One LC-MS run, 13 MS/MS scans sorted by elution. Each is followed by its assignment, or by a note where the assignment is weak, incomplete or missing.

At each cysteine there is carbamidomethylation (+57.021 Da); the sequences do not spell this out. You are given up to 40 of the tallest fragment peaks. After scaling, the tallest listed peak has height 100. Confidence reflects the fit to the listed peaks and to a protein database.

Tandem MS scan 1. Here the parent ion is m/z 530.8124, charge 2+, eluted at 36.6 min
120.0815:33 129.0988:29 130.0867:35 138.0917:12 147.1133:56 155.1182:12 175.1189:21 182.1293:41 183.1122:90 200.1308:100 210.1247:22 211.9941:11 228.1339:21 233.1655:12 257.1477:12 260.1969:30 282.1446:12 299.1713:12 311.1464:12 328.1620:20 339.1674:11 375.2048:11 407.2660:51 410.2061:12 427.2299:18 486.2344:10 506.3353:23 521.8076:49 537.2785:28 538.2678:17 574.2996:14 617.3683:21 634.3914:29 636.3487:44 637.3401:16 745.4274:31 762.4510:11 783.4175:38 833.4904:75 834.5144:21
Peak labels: y1+ (147.1133), y2+ (260.1969), y3+ (407.2660), y4+ (506.3353), y5+ (634.3914), y6+ (762.4510), y7+ (833.4904), b2+ (228.1339), b3+ (299.1713), b4+ (427.2299), y1-NH3+ (130.0867), y5-NH3+ (617.3683), y6-NH3+ (745.4274), b2-H2O+ (210.1247), b3-NH3+ (282.1446), b4-NH3+ (410.2061), b5-H2O+ (537.2785), b5-NH3+ (538.2678), b6-H2O+ (636.3487), b7-H2O+ (783.4175), p-H2O++ (521.8076), int. AQQ (328.1620), int. QVF (375.2048), F immonium (120.0815)
First choice: QVAQQVFIK (secure, 99%)
Calculated monoisotopic mass: 1059.6077 Da; Bonds covered: 7 of 8; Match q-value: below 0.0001; Protein's organism: Brucella abortus

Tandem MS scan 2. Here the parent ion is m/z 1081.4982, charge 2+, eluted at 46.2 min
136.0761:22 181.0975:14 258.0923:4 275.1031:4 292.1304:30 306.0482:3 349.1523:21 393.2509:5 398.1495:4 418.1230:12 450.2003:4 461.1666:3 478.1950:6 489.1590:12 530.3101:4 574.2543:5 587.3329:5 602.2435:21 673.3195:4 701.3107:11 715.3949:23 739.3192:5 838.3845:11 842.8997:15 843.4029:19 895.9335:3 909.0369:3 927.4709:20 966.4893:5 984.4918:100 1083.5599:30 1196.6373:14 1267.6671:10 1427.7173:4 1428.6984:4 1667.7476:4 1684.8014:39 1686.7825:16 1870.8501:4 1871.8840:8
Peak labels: y3+ (393.2509), y4+ (530.3101), y5+ (587.3329), y7+ (715.3949), y9+ (927.4709), y10+ (984.4918), y11+ (1083.5599), y12+ (1196.6373), y14+ (1427.7173), y16+ (1684.8014), y16++ (842.8997), y18+ (1870.8501), b2+ (292.1304), b3+ (349.1523), b4+ (478.1950), y10-H2O+ (966.4893), b2-NH3+ (275.1031), b4-NH3+ (461.1666), a4+ (450.2003), int. PC (258.0923), int. PCC (418.1230), int. PCCA (489.1590), int. PCCAL (602.2435), int. PCCALV (701.3107), Y immonium (136.0761), y16++ iso1 (843.4029)
First choice: YQGEPCCALVGPDGAGHFVK (secure, 99%)
Calculated monoisotopic mass: 2160.9721 Da; Bonds covered: 12 of 19; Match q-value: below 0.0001; Protein's organism: Brucella abortus

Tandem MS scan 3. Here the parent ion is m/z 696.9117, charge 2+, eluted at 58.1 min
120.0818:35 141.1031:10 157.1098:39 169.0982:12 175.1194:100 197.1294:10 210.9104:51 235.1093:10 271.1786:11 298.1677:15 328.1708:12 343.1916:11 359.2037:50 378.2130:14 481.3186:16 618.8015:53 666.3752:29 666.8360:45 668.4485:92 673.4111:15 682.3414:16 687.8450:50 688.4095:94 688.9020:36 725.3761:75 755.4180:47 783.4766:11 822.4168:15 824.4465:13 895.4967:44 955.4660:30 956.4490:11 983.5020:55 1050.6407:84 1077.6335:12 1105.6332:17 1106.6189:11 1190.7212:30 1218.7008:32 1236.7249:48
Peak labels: y1+ (175.1194), y6+ (668.4485), y7+ (783.4766), y10+ (1050.6407), y11+ (1236.7249), b2+ (343.1916), b6+ (725.3761), b7+ (824.4465), b8+ (895.4967), b10+ (1105.6332), b11+ (1218.7008), y1-H2O+ (157.1098), y2-NH3+ (271.1786), y4-NH3+ (481.3186), a10+ (1077.6335), p-NH3++ (688.4095), int. PA-CO (141.1031), int. PA (169.0982)
First choice: RWPAVDVAPLIR (secure, 99%)
Calculated monoisotopic mass: 1391.8038 Da; Bonds covered: 8 of 11; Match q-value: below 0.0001; Protein's organism: Brucella abortus

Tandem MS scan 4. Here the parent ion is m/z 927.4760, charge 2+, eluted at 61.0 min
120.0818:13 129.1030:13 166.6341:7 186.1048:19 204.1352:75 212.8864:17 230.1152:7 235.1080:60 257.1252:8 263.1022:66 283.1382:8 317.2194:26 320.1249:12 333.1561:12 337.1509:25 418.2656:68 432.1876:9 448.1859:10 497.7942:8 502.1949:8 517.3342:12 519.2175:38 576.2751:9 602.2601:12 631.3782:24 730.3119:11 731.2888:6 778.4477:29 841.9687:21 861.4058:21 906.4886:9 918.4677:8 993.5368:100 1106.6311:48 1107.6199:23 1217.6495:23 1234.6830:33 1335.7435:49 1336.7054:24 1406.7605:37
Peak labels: y2+ (204.1352), y3+ (317.2194), y4+ (418.2656), y5+ (517.3342), y6+ (631.3782), y7+ (778.4477), y9+ (993.5368), y10+ (1106.6311), y11+ (1234.6830), y12+ (1335.7435), y13+ (1406.7605), b2+ (263.1022), b3+ (320.1249), b4+ (448.1859), b5+ (519.2175), b8+ (861.4058), y1-H2O+ (129.1030), y11-NH3+ (1217.6495), b5-NH3+ (502.1949), b6-H2O+ (602.2601), b7-H2O+ (730.3119), b7-NH3+ (731.2888), a2+ (235.1080), p-H2O++ (918.4677), int. TQ (230.1152), int. GQA (257.1252), int. FGQ (333.1561), F immonium (120.0818)
First choice: DFGQATQLSQFNVTIGK (secure, 99%)
Calculated monoisotopic mass: 1852.9319 Da; Bonds covered: 13 of 16; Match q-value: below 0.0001; Protein's organism: Brucella abortus

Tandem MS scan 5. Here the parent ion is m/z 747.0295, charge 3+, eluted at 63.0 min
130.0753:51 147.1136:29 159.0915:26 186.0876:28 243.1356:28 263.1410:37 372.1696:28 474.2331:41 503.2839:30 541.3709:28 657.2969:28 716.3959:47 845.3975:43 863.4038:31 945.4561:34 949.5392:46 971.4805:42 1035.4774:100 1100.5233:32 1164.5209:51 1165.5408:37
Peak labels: y1+ (147.1136), y4+ (503.2839), y6+ (716.3959), y9+ (1035.4774), y10+ (1164.5209), b7+ (863.4038), y9-CH4SO+ (971.4805), y10-CH4SO+ (1100.5233), b4-H2O+ (474.2331), b7-H2O+ (845.3975), b8-NH3+ (945.4561), int. GQ (186.0876), int. IE (243.1356), int. WGQ (372.1696), W immonium (159.0915)
First choice: QYTVWGQVIEGM[Oxidation]DNVDQIK (probable, 90%)
Calculated monoisotopic mass: 2238.0627 Da; Bonds covered: 6 of 18; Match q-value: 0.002; Protein's organism: Brucella abortus

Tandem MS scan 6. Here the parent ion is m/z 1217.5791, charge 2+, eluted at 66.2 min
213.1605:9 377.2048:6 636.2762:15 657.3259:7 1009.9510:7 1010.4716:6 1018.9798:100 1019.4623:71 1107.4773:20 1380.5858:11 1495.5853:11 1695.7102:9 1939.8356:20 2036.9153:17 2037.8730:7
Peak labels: y3+ (377.2048), y6+ (636.2762), y11+ (1107.4773), y13+ (1380.5858), y16+ (1695.7102), y18+ (1939.8356), y19+ (2036.9153), b2+ (213.1605), y19-H2O++ (1009.9510), int. PPFSLD (657.3259)
First choice: VIANPPFSLDSWGAEDVSGDTEK (probable, 90%)
Calculated monoisotopic mass: 2433.1336 Da; Bonds covered: 8 of 22; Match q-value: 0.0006; Protein's organism: Brucella abortus

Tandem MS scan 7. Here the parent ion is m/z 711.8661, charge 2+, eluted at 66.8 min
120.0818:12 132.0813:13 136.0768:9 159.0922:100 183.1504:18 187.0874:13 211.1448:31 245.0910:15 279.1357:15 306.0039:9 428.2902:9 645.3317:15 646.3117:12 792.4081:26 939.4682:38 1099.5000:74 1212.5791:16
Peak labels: y5+ (645.3317), y6+ (792.4081), y7+ (939.4682), y8+ (1099.5000), y9+ (1212.5791), b2+ (211.1448), y10-H2O++ (646.3117), a2+ (183.1504), F immonium (120.0818)
First choice: LPICFFIENNR (secure, 99%)
Calculated monoisotopic mass: 1421.7126 Da; Bonds covered: 5 of 10; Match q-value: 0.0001; Protein's organism: Brucella abortus

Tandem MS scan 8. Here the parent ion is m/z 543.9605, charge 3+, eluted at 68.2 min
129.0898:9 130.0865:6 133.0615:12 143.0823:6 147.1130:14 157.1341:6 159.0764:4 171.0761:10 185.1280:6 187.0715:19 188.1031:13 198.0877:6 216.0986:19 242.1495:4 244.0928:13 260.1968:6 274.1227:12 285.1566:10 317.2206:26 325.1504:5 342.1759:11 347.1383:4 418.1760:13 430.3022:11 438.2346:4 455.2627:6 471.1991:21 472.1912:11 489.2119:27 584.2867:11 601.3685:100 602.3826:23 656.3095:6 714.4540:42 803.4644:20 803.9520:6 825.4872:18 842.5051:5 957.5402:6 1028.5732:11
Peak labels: y1+ (147.1130), y2+ (260.1968), y3+ (317.2206), y4+ (430.3022), y6+ (601.3685), y7+ (714.4540), y8+ (842.5051), y9+ (957.5402), y10+ (1028.5732), b2+ (216.0986), b3+ (347.1383), b4+ (418.1760), b5+ (489.2119), y1-NH3+ (130.0865), y8-NH3+ (825.4872), b2-H2O+ (198.0877), b5-H2O+ (471.1991), b5-NH3+ (472.1912), b6-H2O+ (584.2867), b7-NH3+ (656.3095), a2+ (188.1031), int. AA (143.0823), int. AI-CO (157.1341), int. AD-CO (159.0764), int. AI (185.1280), int. AD (187.0715), int. QL (242.1495), int. DQ (244.0928), int. MAA (274.1227), int. LGN (285.1566), int. GNIG (342.1759)
First choice: NTMAAIADQLGNIGIK (secure, 99%)
Calculated monoisotopic mass: 1628.8556 Da; Bonds covered: 13 of 15; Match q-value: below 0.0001; Protein's organism: Brucella abortus

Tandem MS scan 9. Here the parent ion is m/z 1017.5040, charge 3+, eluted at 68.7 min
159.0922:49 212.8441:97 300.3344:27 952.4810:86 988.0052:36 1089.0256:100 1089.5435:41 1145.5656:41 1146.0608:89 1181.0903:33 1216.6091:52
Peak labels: y17++ (952.4810), y18++ (988.0052), y20++ (1089.0256), y21++ (1145.5656), y22++ (1181.0903), y23++ (1216.6091), W immonium (159.0922), y21++ iso1 (1146.0608)
First choice: GFWDIAALSDAPLVASHSNAHVLCQQSR (uncertain, 60%); anything else (uncertain, 40%)

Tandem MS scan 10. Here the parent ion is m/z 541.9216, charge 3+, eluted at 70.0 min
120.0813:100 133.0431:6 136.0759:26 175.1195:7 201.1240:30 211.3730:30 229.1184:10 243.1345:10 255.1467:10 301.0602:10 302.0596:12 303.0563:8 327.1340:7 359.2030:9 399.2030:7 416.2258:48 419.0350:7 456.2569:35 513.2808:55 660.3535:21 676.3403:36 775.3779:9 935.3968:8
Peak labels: y1+ (175.1195), y3+ (359.2030), y4+ (456.2569), y5+ (513.2808), y6+ (660.3535), y7+ (775.3779), y8+ (935.3968), b2+ (229.1184), y2-NH3+ (255.1467), a2+ (201.1240), int. IE (243.1345), F immonium (120.0813), C(cam) immonium (133.0431)
First choice: DLIEAFCDFGPSPR (secure, 99%)
Calculated monoisotopic mass: 1622.7399 Da; Bonds covered: 8 of 13; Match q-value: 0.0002; Protein's organism: Brucella abortus

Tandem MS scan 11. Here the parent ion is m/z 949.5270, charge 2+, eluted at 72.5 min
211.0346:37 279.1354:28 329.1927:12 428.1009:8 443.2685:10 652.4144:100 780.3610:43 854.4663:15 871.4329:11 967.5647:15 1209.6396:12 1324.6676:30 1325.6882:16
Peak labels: y3+ (329.1927), y6+ (652.4144), y8+ (854.4663), y9+ (967.5647), y11+ (1209.6396), y12+ (1324.6676), b4-H2O+ (443.2685), b12-H2O+ (1325.6882)
First choice: ILSFIDQNLSDPLLGPR (probable, 90%)
Calculated monoisotopic mass: 1897.0309 Da; Bonds covered: 6 of 16; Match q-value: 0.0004; Protein's organism: Brucella abortus

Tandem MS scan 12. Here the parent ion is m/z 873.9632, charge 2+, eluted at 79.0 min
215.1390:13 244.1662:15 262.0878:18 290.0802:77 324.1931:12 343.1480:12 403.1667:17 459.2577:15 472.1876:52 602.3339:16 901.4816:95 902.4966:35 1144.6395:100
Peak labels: y2+ (244.1662), y10+ (1144.6395), b2+ (290.0802), b3+ (403.1667), b4-H2O+ (472.1876), a2+ (262.0878), int. PPFFL (602.3339)
First choice: CELSLPPFFLIADPK (probable, 90%)
Calculated monoisotopic mass: 1745.9062 Da; Bonds covered: 4 of 14; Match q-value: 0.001; Protein's organism: Brucella abortus

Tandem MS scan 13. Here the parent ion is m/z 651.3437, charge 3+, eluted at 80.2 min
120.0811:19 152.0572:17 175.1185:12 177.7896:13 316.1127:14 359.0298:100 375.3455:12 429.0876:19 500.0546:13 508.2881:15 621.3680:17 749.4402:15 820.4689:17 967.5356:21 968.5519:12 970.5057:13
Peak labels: y1+ (175.1185), y4+ (508.2881), y5+ (621.3680), y6+ (749.4402), y7+ (820.4689), y8+ (967.5356), b3+ (316.1127), F immonium (120.0811)
First choice: DAEIDLVTQFAQLYAVR (probable, 90%)
Calculated monoisotopic mass: 1951.0051 Da; Bonds covered: 7 of 16; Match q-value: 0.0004; Protein's organism: Brucella abortus

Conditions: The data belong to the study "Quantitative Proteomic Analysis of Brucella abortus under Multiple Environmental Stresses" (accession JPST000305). Source organism: Brucella abortus. Sample conditions: strain: 104-M; material: cells. The sample was digested using trypsin. The experiment used Q Exactive as its mass spectrometer.